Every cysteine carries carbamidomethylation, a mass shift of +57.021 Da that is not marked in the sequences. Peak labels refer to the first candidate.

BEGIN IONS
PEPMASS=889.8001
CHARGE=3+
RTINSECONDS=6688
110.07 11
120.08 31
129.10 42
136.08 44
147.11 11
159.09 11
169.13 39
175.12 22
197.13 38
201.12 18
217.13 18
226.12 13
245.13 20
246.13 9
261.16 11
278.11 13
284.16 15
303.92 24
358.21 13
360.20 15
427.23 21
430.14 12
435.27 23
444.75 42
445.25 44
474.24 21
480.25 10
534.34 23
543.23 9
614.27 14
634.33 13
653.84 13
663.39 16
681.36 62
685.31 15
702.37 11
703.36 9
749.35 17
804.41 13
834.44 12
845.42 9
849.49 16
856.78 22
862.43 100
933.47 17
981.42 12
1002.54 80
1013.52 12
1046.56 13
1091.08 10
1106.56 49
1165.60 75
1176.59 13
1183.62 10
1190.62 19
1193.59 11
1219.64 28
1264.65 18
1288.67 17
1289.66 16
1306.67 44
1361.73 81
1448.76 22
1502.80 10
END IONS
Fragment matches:
* 175.12 = y1
* 435.27 = y3
* 534.34 = y4
* 663.39 = y5
* 444.75 = y7^2+
* 1002.54 = y8
* 1165.60 = y9
* 1264.65 = y10
* 1361.73 = y11
* 681.36 = y11^2+
* 1448.76 = y12
* 634.33 = b5
* 749.35 = b6
* 862.43 = b7
* 480.25 = b8^2+
* 1106.56 = b9
* 1219.64 = b10
* 1306.67 = b11
* 653.84 = b11^2+
* 702.37 = b12^2+
* 1502.80 = b13
* 1190.62 = b20^2+
* 226.12 = b2-NH3
* 845.42 = b7-NH3
* 1288.67 = b11-H2O
* 1289.66 = b11-NH3
* 834.44 = a7
* 169.13 = internal PV-CO
* 197.13 = internal PV
* 201.12 = internal LS
* 217.13 = internal PF-CO
* 245.13 = internal PF
* 278.11 = internal NY
* 284.16 = internal SPV
* 358.21 = internal IPF
* 360.20 = internal PVY
* 445.25 = internal PFLS
* 474.24 = internal PVYN
* 120.08 = immonium F
* 136.08 = immonium Y
Candidates, best first:
1. KNYVEDIPFLSPVYNPQEVFIR | 0.99
Formula: C126H187N29O35; Theoretical neutral mass: 2666.3744 Da; Precursor mass error: +1.5 ppm; Intensity explained: 77%; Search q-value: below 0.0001; Source protein: Lysophosphatidic acid phosphatase type 6 (Acp6, Q8BP40); Location: 134-155; Species: Mus musculus; Measured neutral mass: 2666.378 Da; Order taken from the database: K1-E5, P16-Q17

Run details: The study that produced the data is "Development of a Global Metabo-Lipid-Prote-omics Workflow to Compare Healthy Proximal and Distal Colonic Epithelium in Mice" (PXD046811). Derived from Mus musculus. Protease: trypsin. Fragmentation was carried out by HCD, with Q Exactive HF-X as the instrument.